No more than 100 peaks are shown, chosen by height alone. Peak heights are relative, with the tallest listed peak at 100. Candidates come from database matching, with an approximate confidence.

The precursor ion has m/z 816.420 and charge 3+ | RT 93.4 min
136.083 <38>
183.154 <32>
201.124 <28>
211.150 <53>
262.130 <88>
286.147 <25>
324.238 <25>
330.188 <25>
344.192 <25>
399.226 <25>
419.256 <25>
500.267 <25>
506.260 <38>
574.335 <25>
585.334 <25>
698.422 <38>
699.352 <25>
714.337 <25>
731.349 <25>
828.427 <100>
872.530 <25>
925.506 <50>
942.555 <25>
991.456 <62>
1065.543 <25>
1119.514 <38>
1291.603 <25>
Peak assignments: y7 731.349 | y8 +P 828.427 | y9 +Y 991.456 | y11 +GA 1119.514 | y13 +TA 1291.603 | b5 585.334 | b6 +L 698.422 | b8 +ML 942.555 | y2-18 286.147 | y7-17 714.337 | b8-17 925.506 | internal MLV 344.192
Proposed peptide: FNLPILMLVDTAGAYPGIGAEER (90%)
PTMs: none | Monoisotopic mass: 2446.2566 Da | Intensity explained: 48% | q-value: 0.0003

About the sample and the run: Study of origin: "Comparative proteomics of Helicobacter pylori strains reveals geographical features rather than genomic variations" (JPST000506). Experimental condition: organism: Helicobacter pylori. For digestion, trypsin was used.